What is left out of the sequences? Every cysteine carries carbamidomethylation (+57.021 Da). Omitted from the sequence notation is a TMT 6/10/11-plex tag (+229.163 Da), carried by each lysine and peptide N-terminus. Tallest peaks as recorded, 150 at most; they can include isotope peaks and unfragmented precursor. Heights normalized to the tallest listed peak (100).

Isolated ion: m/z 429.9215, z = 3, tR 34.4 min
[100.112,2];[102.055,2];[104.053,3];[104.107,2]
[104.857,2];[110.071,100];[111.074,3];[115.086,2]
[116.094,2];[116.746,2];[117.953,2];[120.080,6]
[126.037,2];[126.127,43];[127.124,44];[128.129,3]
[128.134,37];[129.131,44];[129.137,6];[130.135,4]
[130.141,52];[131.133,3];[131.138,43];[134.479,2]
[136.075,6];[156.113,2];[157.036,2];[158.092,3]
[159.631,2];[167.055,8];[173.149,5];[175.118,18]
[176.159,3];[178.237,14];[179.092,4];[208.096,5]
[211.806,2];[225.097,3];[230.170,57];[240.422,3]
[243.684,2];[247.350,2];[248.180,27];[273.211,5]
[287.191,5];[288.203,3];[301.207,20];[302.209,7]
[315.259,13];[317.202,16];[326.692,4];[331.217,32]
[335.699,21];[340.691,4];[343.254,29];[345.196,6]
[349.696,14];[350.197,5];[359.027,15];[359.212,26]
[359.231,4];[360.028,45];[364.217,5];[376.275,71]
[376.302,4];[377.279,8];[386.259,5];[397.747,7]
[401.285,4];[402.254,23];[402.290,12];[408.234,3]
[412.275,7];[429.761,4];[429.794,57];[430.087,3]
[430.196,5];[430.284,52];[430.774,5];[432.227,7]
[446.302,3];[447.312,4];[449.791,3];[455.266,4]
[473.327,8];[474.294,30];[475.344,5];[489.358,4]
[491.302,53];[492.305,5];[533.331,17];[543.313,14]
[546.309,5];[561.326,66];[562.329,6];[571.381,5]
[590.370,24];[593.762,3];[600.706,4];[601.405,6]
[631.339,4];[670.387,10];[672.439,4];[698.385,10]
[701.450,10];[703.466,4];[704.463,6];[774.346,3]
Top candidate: LMSHVDK
Certainty: confident
Modified residues: only the fixed ones
Formula: C51[13C]8H100N12[15N]2O15S
Calculated monoisotopic mass: 1286.7422 Da
Mass error: +0.3 ppm
Matched intensity: 57%
Bonds covered: 6 of 6
Protein match: AP-3 complex subunit delta domain-containing protein (AP3D1, A0ABI8AS10)
Order taken from the database: none
Labelled peaks: 104.053 immonium M | 110.071 immonium H | 111.074 immonium H isotope | 126.127 reporter ion | 127.124 reporter ion | 128.129 reporter ion | 128.134 reporter ion | 129.131 reporter ion | 129.137 reporter ion | 130.135 reporter ion | 130.141 reporter ion | 131.133 reporter ion | 131.138 reporter ion | 225.097 int SH | 230.170 tag ion | 315.259 a1 | 340.691 b4-18^2 | 343.254 b1 | 349.696 b4^2 | 350.197 b4^2 isotope | 364.217 y4^2 | 376.275 y1 | 377.279 y1 isotope | 446.302 a2 | 474.294 b2 | 491.302 y2 | 492.305 y2 isotope | 533.331 a3 | 543.313 b3-18 | 561.326 b3 | 562.329 b3 isotope | 590.370 y3 | 670.387 a4 | 698.385 b4

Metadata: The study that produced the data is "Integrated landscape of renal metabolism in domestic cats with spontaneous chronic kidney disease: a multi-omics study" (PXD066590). The analysed material came from Felis catus. Sample conditions: material: kidney cortex. Proteolytic enzyme: trypsin. Which instrument? Orbitrap Fusion Lumos.